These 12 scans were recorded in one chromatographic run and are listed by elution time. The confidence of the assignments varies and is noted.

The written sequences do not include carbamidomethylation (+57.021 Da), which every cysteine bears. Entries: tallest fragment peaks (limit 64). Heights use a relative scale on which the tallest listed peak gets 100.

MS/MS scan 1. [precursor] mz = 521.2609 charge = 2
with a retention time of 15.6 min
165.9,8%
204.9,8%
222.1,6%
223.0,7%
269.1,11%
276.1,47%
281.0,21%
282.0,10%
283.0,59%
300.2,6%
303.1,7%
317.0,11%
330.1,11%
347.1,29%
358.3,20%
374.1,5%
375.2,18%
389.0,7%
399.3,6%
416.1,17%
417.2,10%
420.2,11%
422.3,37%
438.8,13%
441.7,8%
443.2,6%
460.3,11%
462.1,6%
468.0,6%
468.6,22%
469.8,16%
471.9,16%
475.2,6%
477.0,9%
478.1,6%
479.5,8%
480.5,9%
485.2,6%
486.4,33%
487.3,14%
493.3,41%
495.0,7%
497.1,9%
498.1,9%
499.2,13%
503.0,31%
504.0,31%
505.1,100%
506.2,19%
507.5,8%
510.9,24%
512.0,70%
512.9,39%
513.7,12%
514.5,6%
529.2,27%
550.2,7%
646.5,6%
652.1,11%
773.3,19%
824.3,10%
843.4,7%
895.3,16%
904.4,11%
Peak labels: none made
Best match: unassigned

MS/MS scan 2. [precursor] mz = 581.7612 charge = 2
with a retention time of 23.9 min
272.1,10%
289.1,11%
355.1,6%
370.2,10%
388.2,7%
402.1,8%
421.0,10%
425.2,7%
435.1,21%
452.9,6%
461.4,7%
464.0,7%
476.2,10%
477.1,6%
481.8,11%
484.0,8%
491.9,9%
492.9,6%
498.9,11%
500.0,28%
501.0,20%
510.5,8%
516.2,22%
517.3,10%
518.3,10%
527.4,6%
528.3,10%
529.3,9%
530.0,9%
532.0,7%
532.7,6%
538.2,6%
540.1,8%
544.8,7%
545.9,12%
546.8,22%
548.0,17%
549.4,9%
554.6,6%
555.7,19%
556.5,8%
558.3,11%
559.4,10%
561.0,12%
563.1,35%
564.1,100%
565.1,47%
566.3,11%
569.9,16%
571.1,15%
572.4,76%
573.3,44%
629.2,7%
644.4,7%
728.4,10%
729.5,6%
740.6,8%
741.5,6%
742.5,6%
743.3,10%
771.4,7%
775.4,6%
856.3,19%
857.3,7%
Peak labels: {"289.1": "y2", "402.1": "y3", "516.2": "y4", "644.4": "y5", "775.4": "y6", "452.9": "y7²⁺", "272.1": "y2-NH3", "370.2": "b3-H2O", "629.2": "b5-H2O", "743.3": "b6-H2O", "856.3": "b7-H2O", "572.4": "precursor-H2O²⁺", "517.3": "y4 isotope"}
Best match: EEEMQNINR, 0.70 / EEEMQNLNR, 0.25
The I/L forms fit the peaks equally well.

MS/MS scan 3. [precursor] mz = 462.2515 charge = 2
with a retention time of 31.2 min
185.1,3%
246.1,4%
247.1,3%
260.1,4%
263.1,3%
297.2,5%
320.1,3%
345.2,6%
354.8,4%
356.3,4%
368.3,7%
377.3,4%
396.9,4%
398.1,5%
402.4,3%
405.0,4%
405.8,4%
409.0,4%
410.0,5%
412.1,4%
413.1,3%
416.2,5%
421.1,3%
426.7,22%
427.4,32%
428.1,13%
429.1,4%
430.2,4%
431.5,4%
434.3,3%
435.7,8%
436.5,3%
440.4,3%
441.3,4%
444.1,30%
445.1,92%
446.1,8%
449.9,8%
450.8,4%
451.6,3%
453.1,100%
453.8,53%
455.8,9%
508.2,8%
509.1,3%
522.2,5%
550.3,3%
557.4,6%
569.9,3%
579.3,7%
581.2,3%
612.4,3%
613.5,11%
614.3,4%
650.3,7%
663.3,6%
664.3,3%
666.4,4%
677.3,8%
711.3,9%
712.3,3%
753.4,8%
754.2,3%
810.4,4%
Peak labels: {"508.2": "y4", "753.4": "y7", "810.4": "y8", "416.2": "b5", "398.1": "b5-H2O", "453.1": "precursor-H2O²⁺", "509.1": "y4 isotope", "754.2": "y7 isotope"}
Best match: LGSSAYGLR, 0.70 / something unlisted, 0.30

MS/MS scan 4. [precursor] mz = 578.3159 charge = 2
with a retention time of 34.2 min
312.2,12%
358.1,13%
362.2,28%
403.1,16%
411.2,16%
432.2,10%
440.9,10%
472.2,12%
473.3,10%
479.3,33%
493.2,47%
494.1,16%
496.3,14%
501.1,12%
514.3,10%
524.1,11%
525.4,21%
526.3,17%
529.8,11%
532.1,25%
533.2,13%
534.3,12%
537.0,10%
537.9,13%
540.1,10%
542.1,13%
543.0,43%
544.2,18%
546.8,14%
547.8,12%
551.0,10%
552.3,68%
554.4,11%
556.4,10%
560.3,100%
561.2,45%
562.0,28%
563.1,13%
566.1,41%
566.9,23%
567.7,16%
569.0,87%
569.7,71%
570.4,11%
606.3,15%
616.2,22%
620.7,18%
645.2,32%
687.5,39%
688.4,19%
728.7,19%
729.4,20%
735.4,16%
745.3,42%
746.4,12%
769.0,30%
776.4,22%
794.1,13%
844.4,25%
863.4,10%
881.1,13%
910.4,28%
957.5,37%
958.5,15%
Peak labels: {"501.1": "y4", "616.2": "y5", "745.3": "y6", "844.4": "y7", "957.5": "y8", "479.3": "y8²⁺", "312.2": "b3", "411.2": "b4", "863.4": "b8-NH3", "569.0": "precursor-H2O²⁺", "746.4": "y6 isotope", "958.5": "y8 isotope"}
Best match: VVLVEDPQEK, 0.80 / something unlisted, 0.20

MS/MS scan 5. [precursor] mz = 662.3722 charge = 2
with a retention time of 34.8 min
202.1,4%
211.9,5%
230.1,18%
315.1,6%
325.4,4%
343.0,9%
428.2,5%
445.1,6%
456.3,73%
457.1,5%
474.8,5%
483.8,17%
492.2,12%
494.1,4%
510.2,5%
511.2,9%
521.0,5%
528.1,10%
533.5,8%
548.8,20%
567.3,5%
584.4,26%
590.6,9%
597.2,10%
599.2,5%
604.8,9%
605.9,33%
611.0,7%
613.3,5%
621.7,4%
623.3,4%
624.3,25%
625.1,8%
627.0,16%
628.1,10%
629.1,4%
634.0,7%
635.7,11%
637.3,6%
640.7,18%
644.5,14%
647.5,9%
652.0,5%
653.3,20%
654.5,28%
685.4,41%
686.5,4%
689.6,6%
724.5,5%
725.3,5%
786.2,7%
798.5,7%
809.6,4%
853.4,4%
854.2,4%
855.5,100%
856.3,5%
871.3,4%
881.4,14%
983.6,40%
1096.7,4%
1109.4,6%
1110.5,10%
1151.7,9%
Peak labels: none made
Best match: unknown

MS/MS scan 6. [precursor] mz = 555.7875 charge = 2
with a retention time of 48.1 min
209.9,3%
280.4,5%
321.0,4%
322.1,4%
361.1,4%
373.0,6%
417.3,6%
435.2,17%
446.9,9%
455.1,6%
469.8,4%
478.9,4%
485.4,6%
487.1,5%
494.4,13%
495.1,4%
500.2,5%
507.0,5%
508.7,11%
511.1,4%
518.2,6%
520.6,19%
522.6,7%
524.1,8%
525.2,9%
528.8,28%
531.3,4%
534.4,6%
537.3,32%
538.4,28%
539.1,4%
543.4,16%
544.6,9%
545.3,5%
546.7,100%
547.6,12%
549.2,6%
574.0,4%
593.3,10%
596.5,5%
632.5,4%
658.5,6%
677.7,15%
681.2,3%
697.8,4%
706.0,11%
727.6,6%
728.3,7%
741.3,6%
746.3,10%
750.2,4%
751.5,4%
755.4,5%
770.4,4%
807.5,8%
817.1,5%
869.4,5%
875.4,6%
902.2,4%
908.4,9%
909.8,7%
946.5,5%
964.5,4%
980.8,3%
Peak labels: {"494.4": "y4", "593.3": "y5", "807.5": "y7", "908.4": "y8", "518.2": "b5", "746.3": "b7", "964.5": "b9", "500.2": "b5-H2O", "728.3": "b7-H2O", "546.7": "precursor-H2O²⁺"}
Best match: SDTTLVEAFK, 0.98

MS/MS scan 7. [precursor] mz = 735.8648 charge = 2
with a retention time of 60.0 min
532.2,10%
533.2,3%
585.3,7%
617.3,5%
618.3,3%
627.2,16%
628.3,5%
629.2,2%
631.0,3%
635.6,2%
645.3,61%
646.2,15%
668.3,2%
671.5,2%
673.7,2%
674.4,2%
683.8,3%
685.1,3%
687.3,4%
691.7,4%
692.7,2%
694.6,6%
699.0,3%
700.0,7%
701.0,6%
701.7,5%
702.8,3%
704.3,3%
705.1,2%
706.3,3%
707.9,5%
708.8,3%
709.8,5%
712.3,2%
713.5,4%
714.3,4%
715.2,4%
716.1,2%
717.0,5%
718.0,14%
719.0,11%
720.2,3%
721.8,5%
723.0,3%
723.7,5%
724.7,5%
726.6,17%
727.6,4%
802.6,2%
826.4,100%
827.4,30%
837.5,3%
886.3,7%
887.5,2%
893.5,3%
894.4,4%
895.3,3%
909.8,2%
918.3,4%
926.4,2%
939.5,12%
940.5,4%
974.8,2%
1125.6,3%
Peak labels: {"585.3": "y5", "826.4": "y8", "939.5": "y9", "1125.6": "y10", "532.2": "b4", "645.3": "b5", "886.3": "b8", "627.2": "b5-H2O", "617.3": "a5", "726.6": "precursor-H2O²⁺", "533.2": "b4 isotope", "628.3": "b5-H2O isotope", "646.2": "b5 isotope", "827.4": "y8 isotope", "887.5": "b8 isotope", "940.5": "y9 isotope"}
Best match: DTEWLPGSPEAIR, 0.65 / something unlisted, 0.35

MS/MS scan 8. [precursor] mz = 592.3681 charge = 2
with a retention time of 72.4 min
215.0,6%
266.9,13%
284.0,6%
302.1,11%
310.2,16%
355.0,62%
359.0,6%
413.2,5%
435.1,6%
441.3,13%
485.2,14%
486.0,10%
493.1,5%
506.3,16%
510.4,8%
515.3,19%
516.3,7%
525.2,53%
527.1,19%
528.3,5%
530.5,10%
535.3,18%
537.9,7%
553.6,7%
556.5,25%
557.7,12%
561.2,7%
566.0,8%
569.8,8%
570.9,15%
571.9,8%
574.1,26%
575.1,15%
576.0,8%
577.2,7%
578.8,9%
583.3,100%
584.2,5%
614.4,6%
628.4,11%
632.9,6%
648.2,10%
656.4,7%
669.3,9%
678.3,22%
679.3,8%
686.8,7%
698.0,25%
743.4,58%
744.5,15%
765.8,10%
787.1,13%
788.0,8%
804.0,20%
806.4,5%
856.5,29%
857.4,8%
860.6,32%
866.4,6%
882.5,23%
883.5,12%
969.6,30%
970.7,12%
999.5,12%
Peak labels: {"999.5": "y9", "583.3": "precursor-H2O²⁺"}
Best match: LADADIVLLLK, 0.20 / VPEIVALWKK via the M+1 peak, 0.05 / something unlisted, 0.75
The evidence is split between these peptides.

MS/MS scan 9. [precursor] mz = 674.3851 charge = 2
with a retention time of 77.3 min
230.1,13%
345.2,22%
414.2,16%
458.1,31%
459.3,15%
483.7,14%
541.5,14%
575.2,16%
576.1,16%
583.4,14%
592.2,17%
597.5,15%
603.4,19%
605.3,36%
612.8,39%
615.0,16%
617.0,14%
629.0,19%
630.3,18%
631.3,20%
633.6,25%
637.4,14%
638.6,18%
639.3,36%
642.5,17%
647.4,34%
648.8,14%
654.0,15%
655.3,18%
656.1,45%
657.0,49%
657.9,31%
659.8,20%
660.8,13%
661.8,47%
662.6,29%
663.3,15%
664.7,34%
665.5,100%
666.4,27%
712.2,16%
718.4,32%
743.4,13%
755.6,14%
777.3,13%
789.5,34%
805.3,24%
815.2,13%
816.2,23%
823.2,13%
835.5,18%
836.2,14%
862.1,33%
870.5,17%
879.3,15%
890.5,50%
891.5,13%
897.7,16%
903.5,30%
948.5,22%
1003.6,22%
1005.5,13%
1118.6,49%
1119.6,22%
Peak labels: {"605.3": "y5", "718.4": "y6", "789.5": "y7", "890.5": "y8", "1118.6": "y10", "230.1": "b2", "458.1": "b4", "630.3": "b6", "743.4": "b7", "345.2": "y3 or b3", "1003.6": "y9 or b9", "665.5": "precursor-H2O²⁺", "891.5": "y8 isotope", "1119.6": "y10 isotope"}
Best match: TQDLTALFLAVR, 0.95

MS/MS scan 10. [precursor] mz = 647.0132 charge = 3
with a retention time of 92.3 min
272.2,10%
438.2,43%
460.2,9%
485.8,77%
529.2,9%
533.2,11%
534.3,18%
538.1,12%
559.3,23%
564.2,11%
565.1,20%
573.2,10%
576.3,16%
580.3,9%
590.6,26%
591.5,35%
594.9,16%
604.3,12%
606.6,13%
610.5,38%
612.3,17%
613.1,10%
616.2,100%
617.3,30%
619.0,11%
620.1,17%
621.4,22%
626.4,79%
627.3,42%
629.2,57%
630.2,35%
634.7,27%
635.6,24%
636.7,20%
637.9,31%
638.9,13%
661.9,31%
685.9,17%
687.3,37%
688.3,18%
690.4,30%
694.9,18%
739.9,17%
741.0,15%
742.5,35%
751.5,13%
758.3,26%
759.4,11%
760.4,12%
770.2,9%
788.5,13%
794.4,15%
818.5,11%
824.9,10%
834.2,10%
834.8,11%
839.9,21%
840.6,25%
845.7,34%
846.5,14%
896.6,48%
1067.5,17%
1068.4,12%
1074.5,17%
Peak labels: none made
Best match: unidentified

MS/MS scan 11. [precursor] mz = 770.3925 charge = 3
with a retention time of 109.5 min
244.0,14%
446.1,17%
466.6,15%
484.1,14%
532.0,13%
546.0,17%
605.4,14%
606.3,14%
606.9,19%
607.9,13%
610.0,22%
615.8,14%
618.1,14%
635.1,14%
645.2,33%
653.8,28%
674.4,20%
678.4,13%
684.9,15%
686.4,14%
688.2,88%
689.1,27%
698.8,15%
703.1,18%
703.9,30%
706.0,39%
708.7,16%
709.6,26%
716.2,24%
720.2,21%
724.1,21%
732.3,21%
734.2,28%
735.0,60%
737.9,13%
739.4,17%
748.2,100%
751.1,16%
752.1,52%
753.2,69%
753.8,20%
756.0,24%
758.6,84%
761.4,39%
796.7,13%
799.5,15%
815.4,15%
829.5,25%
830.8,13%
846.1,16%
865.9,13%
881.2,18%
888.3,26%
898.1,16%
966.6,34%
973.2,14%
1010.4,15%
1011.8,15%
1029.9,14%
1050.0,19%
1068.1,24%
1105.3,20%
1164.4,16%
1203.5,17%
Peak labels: none made
Best match: unassigned

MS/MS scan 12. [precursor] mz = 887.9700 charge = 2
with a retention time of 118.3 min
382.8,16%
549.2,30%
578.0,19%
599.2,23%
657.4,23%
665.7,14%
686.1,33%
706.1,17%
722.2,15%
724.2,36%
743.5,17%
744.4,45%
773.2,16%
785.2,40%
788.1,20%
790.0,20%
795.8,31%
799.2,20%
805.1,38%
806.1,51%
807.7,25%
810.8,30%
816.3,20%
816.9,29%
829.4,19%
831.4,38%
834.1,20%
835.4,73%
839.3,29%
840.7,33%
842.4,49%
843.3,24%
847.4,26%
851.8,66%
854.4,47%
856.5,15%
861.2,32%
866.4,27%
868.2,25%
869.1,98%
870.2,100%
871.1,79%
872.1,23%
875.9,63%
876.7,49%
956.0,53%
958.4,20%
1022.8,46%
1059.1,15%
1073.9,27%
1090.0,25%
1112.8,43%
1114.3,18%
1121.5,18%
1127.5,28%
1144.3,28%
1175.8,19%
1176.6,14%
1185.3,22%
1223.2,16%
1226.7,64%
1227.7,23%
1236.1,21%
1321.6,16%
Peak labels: none made
Best match: unknown

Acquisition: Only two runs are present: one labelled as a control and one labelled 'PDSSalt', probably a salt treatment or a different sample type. For digestion, trypsin was used. Ions fragmented via CID. The fragment scans are low resolution (about ±0.5 m/z).